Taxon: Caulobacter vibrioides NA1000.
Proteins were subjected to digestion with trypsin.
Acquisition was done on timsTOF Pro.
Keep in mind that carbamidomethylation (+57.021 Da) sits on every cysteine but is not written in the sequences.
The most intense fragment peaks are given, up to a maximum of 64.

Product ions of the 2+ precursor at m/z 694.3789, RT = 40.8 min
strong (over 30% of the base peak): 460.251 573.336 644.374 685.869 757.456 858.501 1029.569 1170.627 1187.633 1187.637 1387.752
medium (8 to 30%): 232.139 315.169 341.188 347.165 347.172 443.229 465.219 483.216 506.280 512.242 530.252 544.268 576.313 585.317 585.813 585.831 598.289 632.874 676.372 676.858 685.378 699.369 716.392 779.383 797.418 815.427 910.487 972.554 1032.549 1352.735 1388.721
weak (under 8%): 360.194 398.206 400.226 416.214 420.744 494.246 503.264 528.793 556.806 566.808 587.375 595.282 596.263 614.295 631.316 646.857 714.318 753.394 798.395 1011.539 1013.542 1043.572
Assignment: SLGTGNTLALLN[Deamidated]GR (99%)
Chemical formula: C58H102N18O21
Precursor error: -2.5 ppm
Species: Caulobacter vibrioides
Residues the ladder does not order: S1-L2, G3-T4, G13-R14
Annotation:
  232.139 y2
  341.188 b4-H2O
  347.165 y3
  398.206 b5-H2O
  416.214 b5
  420.744 y8-H2O(2+)
  443.229 y4-NH3
  460.251 y4
  506.280 y10-H2O(2+)
  512.242 b6-H2O
  530.252 b6
  556.806 y11-H2O(2+)
  573.336 y5
  585.317 y12-H2O(2+)
  585.813 y12-NH3(2+)
  644.374 y6
  685.378 p-H2O(2+)
  685.869 p-NH3(2+)
  757.456 y7
  797.418 b9-H2O
  798.395 b9-NH3
  815.427 b9
  858.501 y8
  910.487 b10-H2O
  972.554 y9
  1029.569 y10
  1170.627 y12-NH3
  1187.637 y12
  1387.752 p